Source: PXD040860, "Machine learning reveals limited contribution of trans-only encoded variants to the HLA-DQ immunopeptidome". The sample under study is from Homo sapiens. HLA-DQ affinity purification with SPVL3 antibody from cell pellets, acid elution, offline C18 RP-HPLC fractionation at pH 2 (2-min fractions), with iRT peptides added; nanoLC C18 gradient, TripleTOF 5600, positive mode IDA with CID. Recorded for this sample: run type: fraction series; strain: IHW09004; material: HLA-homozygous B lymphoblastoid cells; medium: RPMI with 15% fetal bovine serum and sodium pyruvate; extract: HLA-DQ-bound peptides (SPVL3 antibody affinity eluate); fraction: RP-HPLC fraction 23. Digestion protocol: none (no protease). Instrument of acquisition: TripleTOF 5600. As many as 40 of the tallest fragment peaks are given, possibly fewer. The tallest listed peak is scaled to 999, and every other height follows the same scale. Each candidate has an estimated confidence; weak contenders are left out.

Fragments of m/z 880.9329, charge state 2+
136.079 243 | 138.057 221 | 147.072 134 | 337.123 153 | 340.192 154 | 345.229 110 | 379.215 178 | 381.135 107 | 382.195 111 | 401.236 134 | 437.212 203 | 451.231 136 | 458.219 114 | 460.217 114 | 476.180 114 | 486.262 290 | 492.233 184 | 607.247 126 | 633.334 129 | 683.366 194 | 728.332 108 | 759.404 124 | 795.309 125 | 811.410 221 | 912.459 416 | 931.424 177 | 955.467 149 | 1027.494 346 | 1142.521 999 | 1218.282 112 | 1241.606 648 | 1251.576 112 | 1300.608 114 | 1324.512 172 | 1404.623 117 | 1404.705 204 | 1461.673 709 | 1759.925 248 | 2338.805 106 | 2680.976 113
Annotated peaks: y3 +RFD 437.212, y5 +FV 683.366, y6 +Q 811.410, y7 +T 912.459, y8 +D 1027.494, y9 +D 1142.521, y10 +V 1241.606, y11 +Y 1404.623, y12 +G 1461.673, immonium Y 136.079
Call: ISVGYVDDTQFVRFD (almost certain)
Modifications: none; Formula: C80H117N19O26; Error: +5.4 ppm; Matched intensity: 48%; Bonds covered: 9 of 14; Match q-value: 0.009; Measured neutral mass: 1759.851 Da